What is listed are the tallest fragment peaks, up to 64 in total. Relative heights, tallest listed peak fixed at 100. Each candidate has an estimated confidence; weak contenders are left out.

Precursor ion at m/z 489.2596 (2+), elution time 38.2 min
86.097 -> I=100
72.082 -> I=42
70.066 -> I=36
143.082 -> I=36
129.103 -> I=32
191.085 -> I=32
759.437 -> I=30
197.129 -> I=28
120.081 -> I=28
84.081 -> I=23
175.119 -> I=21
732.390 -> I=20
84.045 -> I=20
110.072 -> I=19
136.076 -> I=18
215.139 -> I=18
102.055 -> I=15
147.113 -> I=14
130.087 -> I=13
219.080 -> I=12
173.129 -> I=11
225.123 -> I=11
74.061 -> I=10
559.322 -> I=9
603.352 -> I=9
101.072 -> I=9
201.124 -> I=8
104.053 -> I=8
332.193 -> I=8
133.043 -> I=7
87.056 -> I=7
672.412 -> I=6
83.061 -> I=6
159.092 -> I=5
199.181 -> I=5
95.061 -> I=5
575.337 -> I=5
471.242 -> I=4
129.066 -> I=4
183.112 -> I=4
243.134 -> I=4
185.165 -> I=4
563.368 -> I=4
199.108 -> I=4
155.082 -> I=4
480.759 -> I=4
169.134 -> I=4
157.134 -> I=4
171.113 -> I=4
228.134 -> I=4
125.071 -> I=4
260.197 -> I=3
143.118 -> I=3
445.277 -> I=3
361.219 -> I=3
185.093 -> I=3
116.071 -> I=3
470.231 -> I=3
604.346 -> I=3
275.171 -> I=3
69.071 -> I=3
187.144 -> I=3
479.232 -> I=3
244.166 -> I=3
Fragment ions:
147.113	y1+ +K
275.171	y3+ +GA
332.193	y4+ +G
445.277	y5+ +I
559.322	y6+ +N
759.437	y8+ +SL
219.080	b2+ +SM
129.103	y1-H2O+
130.087	y1-NH3+
201.124	y2-NH3+
191.085	a2+
228.134	internal-IGG
84.081	immonium K-NH3
86.097	immonium L/I
87.056	immonium N
104.053	immonium M
Likeliest peptide: SMSLNIGGAK (99%)
Chemical formula: C40H72N12O14S; Mass error: +3.6 ppm; Explained intensity: 39%; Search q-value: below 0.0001; Measured neutral mass: 976.505 Da

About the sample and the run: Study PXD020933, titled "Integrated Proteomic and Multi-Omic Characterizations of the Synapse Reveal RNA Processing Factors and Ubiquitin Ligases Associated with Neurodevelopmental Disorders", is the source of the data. Organisms in this study: Homo sapiens and Mus musculus. Recorded for this sample: strain: hiPSC-derived induced neurons; material: induced neurons; time: 3 weeks; extract: postsynaptic density fraction. The digest was prepared with trypsin. Instrument: Q Exactive, HCD.